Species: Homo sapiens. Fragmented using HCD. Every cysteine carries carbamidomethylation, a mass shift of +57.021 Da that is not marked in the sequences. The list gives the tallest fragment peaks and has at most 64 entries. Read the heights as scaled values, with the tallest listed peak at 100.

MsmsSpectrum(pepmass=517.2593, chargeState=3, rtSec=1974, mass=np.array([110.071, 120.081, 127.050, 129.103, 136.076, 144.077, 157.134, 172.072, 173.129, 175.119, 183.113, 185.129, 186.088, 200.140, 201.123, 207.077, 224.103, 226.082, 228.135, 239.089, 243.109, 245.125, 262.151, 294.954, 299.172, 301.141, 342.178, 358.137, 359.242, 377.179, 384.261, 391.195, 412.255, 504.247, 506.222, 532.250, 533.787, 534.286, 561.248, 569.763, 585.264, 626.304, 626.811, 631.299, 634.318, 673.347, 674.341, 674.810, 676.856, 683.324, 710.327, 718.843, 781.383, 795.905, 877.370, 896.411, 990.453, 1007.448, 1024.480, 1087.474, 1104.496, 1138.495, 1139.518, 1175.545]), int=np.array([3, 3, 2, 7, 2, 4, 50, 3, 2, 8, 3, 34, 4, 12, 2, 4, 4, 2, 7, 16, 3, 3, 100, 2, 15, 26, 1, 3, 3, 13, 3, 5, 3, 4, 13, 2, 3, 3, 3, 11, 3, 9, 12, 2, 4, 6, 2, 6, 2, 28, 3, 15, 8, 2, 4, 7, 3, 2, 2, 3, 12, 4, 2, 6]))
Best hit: LANLNQDFKEN(deam)SR (99%)
Calculated monoisotopic mass: 1548.7532 Da | Error: +1.8 ppm | Share of listed intensity explained: 72% | Backbone bonds with an ion: 12 of 12 | Neutral mass: 1548.756 Da | Stretches of unproven order: none
Assignments: 120.08 imm F, 157.13 a2, 175.12 y1, 185.13 b2, 186.09 int(AN), 200.14 int(NL-28), 228.14 int(NL), 243.11 int(NQ), 245.13 y2-17, 262.15 y2, 299.17 b3, 342.18 int(NLN), 358.14 int(NQD), 377.18 y3, 384.26 a4, 391.20 y6^2, 412.26 b4, 506.22 y4, 561.25 y9-17^2, 569.76 y9^2, 626.30 y10^2, 626.81 y10^2+i, 634.32 y5, 674.81 y11-17^2, 683.32 y11^2, 710.33 y12-17^2, 718.84 y12^2, 781.38 y6, 896.41 y7, 1007.45 y8-17, 1024.48 y8